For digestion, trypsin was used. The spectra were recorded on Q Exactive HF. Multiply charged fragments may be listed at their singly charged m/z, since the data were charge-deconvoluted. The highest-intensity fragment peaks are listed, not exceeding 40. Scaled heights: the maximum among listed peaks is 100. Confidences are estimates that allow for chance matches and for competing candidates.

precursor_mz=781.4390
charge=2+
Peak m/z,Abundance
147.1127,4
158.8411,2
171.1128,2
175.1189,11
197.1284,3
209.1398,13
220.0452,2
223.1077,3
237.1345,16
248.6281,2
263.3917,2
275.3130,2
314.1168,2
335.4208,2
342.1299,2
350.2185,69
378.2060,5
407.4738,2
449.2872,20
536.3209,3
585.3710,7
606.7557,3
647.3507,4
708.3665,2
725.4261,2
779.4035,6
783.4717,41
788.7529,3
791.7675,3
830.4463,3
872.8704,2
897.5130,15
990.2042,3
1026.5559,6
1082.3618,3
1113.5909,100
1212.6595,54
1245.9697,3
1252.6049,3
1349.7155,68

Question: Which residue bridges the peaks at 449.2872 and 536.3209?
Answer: That is a gap of 87.0337, so it matches serine (S) (residue mass 87.0320).

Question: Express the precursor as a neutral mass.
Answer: The calculation (m/z − 1.00728) × 2 returns 1560.863 Da.

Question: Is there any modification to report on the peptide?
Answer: Modifications to report: none.

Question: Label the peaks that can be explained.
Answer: {"175.1189": "y1 +R", "585.3710": "y5", "783.4717": "y7 +PT", "897.5130": "y8 +N", "1026.5559": "y9 +E", "1113.5909": "y10 +S", "1212.6595": "y11 +V", "1349.7155": "y12 +H", "350.2185": "b3 +VLH", "449.2872": "b4 +V", "536.3209": "b5 +S", "779.4035": "b7 +EN", "647.3507": "b6-H2O", "209.1398": "internal HV-CO", "237.1345": "internal HV"}

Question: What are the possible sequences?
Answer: VLHVSENPTPLTVR
Probability correct: 99%

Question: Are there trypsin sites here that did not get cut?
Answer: The peptide contains none.

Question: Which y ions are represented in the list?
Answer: y1, y5, y7, y8, y9, y10, y11 and y12.